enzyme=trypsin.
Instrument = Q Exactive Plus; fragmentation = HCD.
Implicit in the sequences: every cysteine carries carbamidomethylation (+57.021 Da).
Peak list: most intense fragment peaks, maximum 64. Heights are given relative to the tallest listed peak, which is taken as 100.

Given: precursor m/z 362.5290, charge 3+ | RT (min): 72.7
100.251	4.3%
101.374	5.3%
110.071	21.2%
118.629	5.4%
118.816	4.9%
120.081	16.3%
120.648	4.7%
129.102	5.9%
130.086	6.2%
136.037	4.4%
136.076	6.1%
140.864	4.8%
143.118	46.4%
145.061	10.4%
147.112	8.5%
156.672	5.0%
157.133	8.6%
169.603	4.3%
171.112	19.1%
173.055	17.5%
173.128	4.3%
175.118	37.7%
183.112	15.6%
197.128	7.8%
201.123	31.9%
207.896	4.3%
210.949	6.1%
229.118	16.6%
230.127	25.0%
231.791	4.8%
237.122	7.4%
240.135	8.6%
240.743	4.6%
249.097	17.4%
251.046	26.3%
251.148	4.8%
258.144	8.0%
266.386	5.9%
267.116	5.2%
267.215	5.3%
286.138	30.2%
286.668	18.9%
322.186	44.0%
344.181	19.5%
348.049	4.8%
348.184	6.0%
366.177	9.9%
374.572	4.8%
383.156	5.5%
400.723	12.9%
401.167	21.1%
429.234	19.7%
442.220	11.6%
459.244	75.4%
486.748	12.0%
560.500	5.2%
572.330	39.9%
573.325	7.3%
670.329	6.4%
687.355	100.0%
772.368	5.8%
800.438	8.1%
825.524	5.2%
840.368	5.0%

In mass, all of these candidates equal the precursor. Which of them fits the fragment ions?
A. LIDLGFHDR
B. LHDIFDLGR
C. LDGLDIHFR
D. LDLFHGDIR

Selected: C, LDGLDIHFR.

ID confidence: firm
Fragment matches: 110.07 immonium H; 120.08 immonium F; 143.12 GL-CO internal; 145.06 DG-CO internal; 171.11 GL internal; 173.06 DG internal; 175.12 y1; 201.12 a2; 229.12 b2; 230.13 y3++; 251.15 IH internal; 258.14 a3; 286.14 b3; 286.67 y4++; 322.19 y2; 344.18 y5++; 366.18 DIH internal; 400.72 y6++; 401.17 DGLD internal; 429.23 y7++; 442.22 y3-NH3; 459.24 y3; 486.75 y8++; 572.33 y4; 670.33 y5-NH3; 687.36 y5; 800.44 y6